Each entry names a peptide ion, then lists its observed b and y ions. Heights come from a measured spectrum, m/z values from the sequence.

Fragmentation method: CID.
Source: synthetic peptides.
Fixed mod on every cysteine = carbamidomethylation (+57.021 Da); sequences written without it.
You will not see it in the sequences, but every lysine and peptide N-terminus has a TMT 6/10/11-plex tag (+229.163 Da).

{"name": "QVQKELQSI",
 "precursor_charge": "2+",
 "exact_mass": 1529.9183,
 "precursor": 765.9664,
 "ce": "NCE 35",
 "peaks": [[358.229,10.0,"b1+"],[457.297,6.0,"b2+"],[471.810,7.0,"b4++"],[473.792,1.0,"y6++"],[536.332,25.0,"b5++"],[537.821,2.0,"y7++"],[585.356,9.0,"b3+"],[587.356,2.0,"y8++"],[592.874,19.0,"b6++"],[656.903,100.0,"b7++"],[700.419,39.0,"b8++"],[942.614,2.0,"b4+"],[946.577,7.0,"y6+"],[1071.656,5.0,"b5+"],[1074.636,8.0,"y7+"],[1173.704,11.0,"y8+"],[1184.740,4.0,"b6+"]]}

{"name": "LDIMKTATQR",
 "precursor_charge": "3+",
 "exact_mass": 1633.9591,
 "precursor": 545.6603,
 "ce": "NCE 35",
 "peaks": [[175.119,7.0,"y1+"],[303.178,1.0,"y2+"],[343.254,6.0,"b1+"],[404.225,2.0,"y3+"],[458.281,49.0,"b2+"],[467.288,3.0,"y6++"],[475.262,3.0,"y4+"],[530.335,15.0,"b5++"],[532.808,5.0,"y7++"],[571.365,12.0,"b3+"],[576.310,5.0,"y5+"],[580.859,18.0,"b6++"],[589.350,100.0,"y8++"],[616.378,29.0,"b7++"],[646.863,26.0,"y9++"],[666.902,26.0,"b8++"],[702.406,3.0,"b4+"],[730.931,35.0,"b9++"],[933.568,2.0,"y6+"]]}

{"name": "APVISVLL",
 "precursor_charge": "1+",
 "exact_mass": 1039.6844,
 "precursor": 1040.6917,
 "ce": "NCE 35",
 "peaks": [[301.207,4.0,"b1+"],[398.260,2.0,"b2+"],[497.328,16.0,"b3+"],[610.413,33.0,"b4+"],[697.445,40.0,"b5+"],[740.492,10.0,"y7+"],[796.513,74.0,"b6+"],[909.597,100.0,"b7+"]]}

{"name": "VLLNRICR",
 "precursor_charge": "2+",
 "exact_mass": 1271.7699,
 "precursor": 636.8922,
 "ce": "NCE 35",
 "peaks": [[329.239,62.5,"b1+"],[335.150,12.5,"y2+"],[413.279,25.0,"b5++"],[442.323,50.0,"b2+"],[448.234,37.5,"y3+"],[469.821,37.5,"b6++"],[472.777,25.0,"y7++"],[549.836,87.5,"b7++"],[555.407,50.0,"b3+"],[604.335,87.5,"y4+"],[669.450,25.0,"b4+"],[718.378,25.0,"y5+"],[825.551,25.0,"b5+"],[831.462,12.5,"y6+"],[938.635,12.5,"b6+"],[944.546,25.0,"y7+"],[1098.666,100.0,"b7+"]]}

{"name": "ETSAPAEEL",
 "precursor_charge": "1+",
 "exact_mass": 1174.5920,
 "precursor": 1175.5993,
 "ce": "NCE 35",
 "peaks": [[359.213,9.0,"b1+"],[460.260,16.0,"b2+"],[547.292,44.0,"b3+"],[558.277,12.0,"y5+"],[618.330,100.0,"b4+"],[629.314,4.0,"y6+"],[715.382,7.0,"b5+"],[786.419,23.0,"b6+"],[817.394,2.0,"y8+"],[915.462,68.0,"b7+"],[1044.505,84.0,"b8+"]]}

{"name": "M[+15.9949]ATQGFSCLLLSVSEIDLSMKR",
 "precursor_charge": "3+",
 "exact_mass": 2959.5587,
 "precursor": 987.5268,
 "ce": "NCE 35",
 "peaks": [[432.270,100.0,"y5++"],[747.413,25.0,"y11++"],[863.533,25.0,"y5+"],[968.471,50.0,"b7+"],[1142.616,50.0,"y18++"],[1206.645,25.0,"y19++"],[1257.169,25.0,"y20++"],[1292.688,50.0,"y21++"],[1307.719,50.0,"y9+"],[1393.731,50.0,"b21++"],[1493.819,25.0,"y11+"]]}

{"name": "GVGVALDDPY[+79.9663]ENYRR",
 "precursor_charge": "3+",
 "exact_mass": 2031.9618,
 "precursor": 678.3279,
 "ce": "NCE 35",
 "peaks": [[304.667,2.0,"y4++"],[369.188,3.0,"y5++"],[443.282,1.0,"b3+"],[490.703,5.0,"y6++"],[539.229,100.0,"y7++"],[542.350,4.0,"b4+"],[596.743,10.0,"y8++"],[608.326,1.0,"y4+"],[613.387,7.0,"b5+"],[654.256,1.0,"y9++"],[726.471,2.0,"b6+"],[737.369,1.0,"y5+"],[841.498,14.0,"b7+"],[929.932,4.0,"b14++"],[956.525,37.0,"b8+"],[980.399,1.0,"y6+"],[1077.451,3.0,"y7+"]]}

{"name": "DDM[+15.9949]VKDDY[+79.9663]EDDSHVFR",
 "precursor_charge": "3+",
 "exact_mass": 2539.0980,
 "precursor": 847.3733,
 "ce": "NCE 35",
 "peaks": [[322.187,5.0,"y2+"],[345.197,15.0,"b1+"],[421.256,2.0,"y3+"],[460.224,38.0,"b2+"],[532.297,10.0,"b5++"],[558.315,47.0,"y4+"],[589.810,53.0,"b6++"],[607.260,4.0,"b3+"],[645.347,90.0,"y5+"],[647.323,46.0,"b7++"],[706.328,4.0,"b4+"],[739.267,4.0,"y11++"],[760.374,52.0,"y6+"],[768.838,8.0,"b8++"],[833.360,7.0,"b9++"],[875.401,8.0,"y7+"],[890.873,56.0,"b10++"],[917.896,11.0,"y12++"],[948.387,100.0,"b11++"],[967.430,7.0,"y13++"],[991.903,7.0,"b12++"],[1004.443,3.0,"y8+"],[1040.948,30.0,"y14++"],[1060.432,10.0,"b13++"],[1098.461,20.0,"y15++"],[1109.966,10.0,"b14++"],[1178.613,1.0,"b6+"],[1183.500,7.0,"b15++"],[1247.473,29.0,"y9+"],[1362.500,20.0,"y10+"],[1477.527,3.0,"y11+"]]}

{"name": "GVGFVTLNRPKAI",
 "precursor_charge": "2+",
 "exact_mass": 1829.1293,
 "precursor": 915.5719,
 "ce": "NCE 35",
 "peaks": [[287.192,8.6,"b1+"],[386.260,14.0,"b2+"],[443.282,10.8,"b3+"],[464.301,2.1,"y6++"],[520.843,4.3,"y7++"],[560.397,2.1,"y3+"],[571.366,7.5,"y8++"],[587.351,8.6,"b9++"],[590.350,25.8,"b4+"],[620.901,3.2,"y9++"],[635.877,10.8,"b10++"],[657.450,38.7,"y4+"],[689.418,22.6,"b5+"],[694.435,6.5,"y10++"],[722.945,9.7,"y11++"],[772.480,17.2,"y12++"],[790.466,14.0,"b6+"],[813.551,18.3,"y5+"],[814.506,38.7,"b11++"],[850.025,100.0,"b12++"],[903.550,4.3,"b7+"],[927.594,10.8,"y6+"],[1017.593,16.1,"b8+"],[1040.678,16.1,"y7+"],[1141.725,28.0,"y8+"],[1173.694,20.4,"b9+"],[1240.794,14.0,"y9+"],[1270.747,3.2,"b10+"],[1387.862,6.5,"y10+"],[1444.884,19.4,"y11+"],[1543.952,3.2,"y12+"]]}

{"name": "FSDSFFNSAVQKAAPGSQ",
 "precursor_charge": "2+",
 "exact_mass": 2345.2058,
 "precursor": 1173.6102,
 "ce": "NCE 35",
 "peaks": [[377.239,2.0,"b1+"],[388.183,3.0,"y4+"],[459.220,2.0,"y5+"],[464.271,2.0,"b2+"],[579.298,28.0,"b3+"],[666.330,4.0,"b4+"],[813.398,8.0,"b5+"],[887.515,7.0,"y7+"],[908.985,23.0,"b12++"],[944.504,45.0,"b13++"],[960.466,11.0,"b6+"],[980.022,100.0,"b14++"],[1015.573,6.0,"y8+"],[1028.549,2.0,"b15++"],[1057.060,7.0,"b16++"],[1074.509,7.0,"b7+"],[1100.576,13.0,"b17++"],[1114.642,4.0,"y9+"],[1185.679,2.0,"y10+"],[1232.578,3.0,"b9+"],[1272.711,37.0,"y11+"],[1331.647,6.0,"b10+"],[1386.754,2.0,"y12+"],[1459.706,3.0,"b11+"],[1533.822,2.0,"y13+"],[1767.923,7.0,"y15+"],[1888.000,3.0,"b13+"],[1959.038,6.0,"b14+"]]}